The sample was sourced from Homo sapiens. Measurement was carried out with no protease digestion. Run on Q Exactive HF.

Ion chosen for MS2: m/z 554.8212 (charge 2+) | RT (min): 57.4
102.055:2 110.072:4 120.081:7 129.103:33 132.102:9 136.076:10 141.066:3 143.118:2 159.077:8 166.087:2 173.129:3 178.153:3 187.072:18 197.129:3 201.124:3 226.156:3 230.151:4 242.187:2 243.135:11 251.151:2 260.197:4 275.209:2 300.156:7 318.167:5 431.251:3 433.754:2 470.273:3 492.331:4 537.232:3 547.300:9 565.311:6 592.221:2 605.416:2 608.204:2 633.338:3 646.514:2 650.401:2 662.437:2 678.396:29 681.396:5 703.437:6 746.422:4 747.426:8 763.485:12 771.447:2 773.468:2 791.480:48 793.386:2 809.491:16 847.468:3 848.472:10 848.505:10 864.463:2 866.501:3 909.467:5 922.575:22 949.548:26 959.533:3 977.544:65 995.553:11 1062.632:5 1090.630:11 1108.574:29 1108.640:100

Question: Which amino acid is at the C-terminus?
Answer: Leucine or isoleucine, L/I.

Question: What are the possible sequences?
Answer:
1. GEIKHLLGEI, 0.99

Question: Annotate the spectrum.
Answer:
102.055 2 Imm-E
110.072 4 Imm-H
120.081 7 ?
129.103 33 ?
132.102 9 y_1+
136.076 10 ?
141.066 3 ?
143.118 2 ?
159.077 8 a_2+
166.087 2 ?
173.129 3 ?
178.153 3 ?
187.072 18 b_2+
197.129 3 ?
201.124 3 ?
226.156 3 ?
230.151 4 ?
242.187 2 int IK
243.135 11 y_2-H2O+
251.151 2 int HL
260.197 4 ?
275.209 2 ?
300.156 7 b_3+
318.167 5 y_3+
431.251 3 y_4+
433.754 2 ?
470.273 3 ?
492.331 4 int IKHL
537.232 3 ?
547.300 9 b_5-H2O+
565.311 6 b_5+
592.221 2 ?
605.416 2 ?
608.204 2 ?
633.338 3 ?
646.514 2 ?
650.401 2 a_6+
662.437 2 ?
678.396 29 b_6+
681.396 5 y_6+
703.437 6 ?
746.422 4 ?
747.426 8 ?
763.485 12 a_7+
771.447 2 ?
773.468 2 b_7-H2O+
791.480 48 b_7+
793.386 2 ?
809.491 16 y_7+
847.468 3 ?
848.472 10 ?
848.505 10 b_8+
864.463 2 ?
866.501 3 ?
909.467 5 ?
922.575 22 y_8+
949.548 26 a_9+
959.533 3 b_9-H2O+
977.544 65 b_9+
995.553 11 ?
1062.632 5 ?
1090.630 11 ?
1108.574 29 ?
1108.640 100 precursor+

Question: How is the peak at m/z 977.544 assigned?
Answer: The annotation at m/z 977.544 is b_9+, which stands for the first 9 residues (GEIKHLLGE), charge 1+.

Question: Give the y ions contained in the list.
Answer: y1, y3, y4, y6, y7 and y8.

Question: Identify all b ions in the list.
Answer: b2, b3, b5, b6, b7, b8 and b9.

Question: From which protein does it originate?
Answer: Protein Spindly (SPDL1, Q96EA4), residues 328 to 337.